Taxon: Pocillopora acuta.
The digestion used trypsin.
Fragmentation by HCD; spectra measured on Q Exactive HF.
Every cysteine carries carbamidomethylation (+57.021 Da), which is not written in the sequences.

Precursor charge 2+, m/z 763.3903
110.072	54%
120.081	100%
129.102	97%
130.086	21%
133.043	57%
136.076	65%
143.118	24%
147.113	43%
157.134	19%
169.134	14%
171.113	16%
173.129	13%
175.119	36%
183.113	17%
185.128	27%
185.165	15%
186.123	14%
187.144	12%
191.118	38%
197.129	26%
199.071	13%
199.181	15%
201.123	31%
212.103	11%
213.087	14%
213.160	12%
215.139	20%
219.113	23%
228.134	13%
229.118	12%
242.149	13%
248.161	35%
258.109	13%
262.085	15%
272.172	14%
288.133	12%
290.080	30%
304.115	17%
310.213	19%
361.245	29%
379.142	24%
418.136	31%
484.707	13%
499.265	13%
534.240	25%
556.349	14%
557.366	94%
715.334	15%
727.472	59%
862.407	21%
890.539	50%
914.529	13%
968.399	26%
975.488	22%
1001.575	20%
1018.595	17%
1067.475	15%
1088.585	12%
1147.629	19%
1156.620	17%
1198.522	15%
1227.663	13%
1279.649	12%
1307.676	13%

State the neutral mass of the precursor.
The m/z less the proton mass (1.00728), all multiplied by 2, is 1524.766 Da.

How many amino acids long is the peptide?
13 residues.

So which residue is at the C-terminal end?
The residue is lysine (K).

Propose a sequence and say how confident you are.
* AFCEQYGLPVITK 0.99

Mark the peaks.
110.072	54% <?>
120.081	100% <imm F>
129.102	97% <y1-H2O>
130.086	21% <y1-NH3>
133.043	57% <imm C(cam)>
136.076	65% <imm Y>
143.118	24% <?>
147.113	43% <y1>
157.134	19% <?>
169.134	14% <?>
171.113	16% <?>
173.129	13% <?>
175.119	36% <?>
183.113	17% <?>
185.128	27% <?>
185.165	15% <?>
186.123	14% <?>
187.144	12% <?>
191.118	38% <a2>
197.129	26% <?>
199.071	13% <?>
199.181	15% <?>
201.123	31% <?>
212.103	11% <?>
213.087	14% <?>
213.160	12% <?>
215.139	20% <?>
219.113	23% <b2>
228.134	13% <?>
229.118	12% <?>
242.149	13% <?>
248.161	35% <y2>
258.109	13% <?>
262.085	15% <?>
272.172	14% <?>
288.133	12% <?>
290.080	30% <?>
304.115	17% <?>
310.213	19% <internal LPV>
361.245	29% <y3>
379.142	24% <b3>
418.136	31% <internal CEQ>
484.707	13% <?>
499.265	13% <?>
534.240	25% <?>
556.349	14% <?>
557.366	94% <y5>
715.334	15% <?>
727.472	59% <y7>
862.407	21% <?>
890.539	50% <y8>
914.529	13% <?>
968.399	26% <?>
975.488	22% <?>
1001.575	20% <y9-NH3>
1018.595	17% <y9>
1067.475	15% <?>
1088.585	12% <?>
1147.629	19% <y10>
1156.620	17% <?>
1198.522	15% <?>
1227.663	13% <?>
1279.649	12% <?>
1307.676	13% <y11>

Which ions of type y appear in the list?
y1, y2, y3, y5, y7, y8, y9, y10 and y11.

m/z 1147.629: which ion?
Identity of m/z 1147.629: y10 - the last 10 residues (EQYGLPVITK), charge 1+.

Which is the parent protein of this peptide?
Pyruvate carboxylase (pdam_00006528, A0A3M6THW2, Pocillopora damicornis), residues 194 to 206 (other genes whose proteins hold it: 1).

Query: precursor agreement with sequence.
Calculated m/z: 763.3896; error: +0.9 ppm.